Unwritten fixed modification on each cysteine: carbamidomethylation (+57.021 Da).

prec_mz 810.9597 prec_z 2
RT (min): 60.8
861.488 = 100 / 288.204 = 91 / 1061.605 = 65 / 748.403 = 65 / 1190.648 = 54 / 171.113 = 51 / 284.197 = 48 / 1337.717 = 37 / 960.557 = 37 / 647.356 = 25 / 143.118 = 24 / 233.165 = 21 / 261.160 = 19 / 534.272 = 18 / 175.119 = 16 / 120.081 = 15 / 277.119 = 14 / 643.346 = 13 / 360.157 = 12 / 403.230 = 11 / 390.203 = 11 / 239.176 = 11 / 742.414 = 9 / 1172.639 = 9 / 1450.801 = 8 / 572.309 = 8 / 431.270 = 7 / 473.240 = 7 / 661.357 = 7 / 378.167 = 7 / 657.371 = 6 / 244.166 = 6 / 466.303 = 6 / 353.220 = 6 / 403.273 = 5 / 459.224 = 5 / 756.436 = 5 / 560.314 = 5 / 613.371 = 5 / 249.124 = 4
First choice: AVLFETVLTIMDIR
ID confidence: 0.99
Monoisotopic mass: 1619.8957 Da
Mass error: +5.7 ppm
From protein: AP-1 complex subunit gamma-like 2 (AP1G2, O75843)
Position in protein: 288-301
Precursor neutral mass: 1619.905 Da
Fragment matches: 175.119 [y_1] | 288.204 [y_2] | 403.230 [y_3] | 534.272 [y_4] | 647.356 [y_5] | 748.403 [y_6] | 861.488 [y_7] | 960.557 [y_8] | 1061.605 [y_9] | 1190.648 [y_10] | 1337.717 [y_11] | 1450.801 [y_12] | 171.113 [b_2] | 284.197 [b_3] | 431.270 [b_4] | 560.314 [b_5] | 661.357 [b_6] | 1172.639 [y_10-H2O] | 643.346 [b_6-H2O] | 742.414 [b_7-H2O] | 143.118 [a_2] | 403.273 [a_4] | 233.165 [int(LF-CO)] | 249.124 [int(FE-CO)] | 261.160 [int(LF)] | 277.119 [int(FE)] | 360.157 [int(IMD)] | 378.167 [int(FET)] | 390.203 [int(LFE)] | 473.240 [int(IMDI)] | 120.081 [immonium F]

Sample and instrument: Sample: Homo sapiens. The experiment used HCD for fragmentation.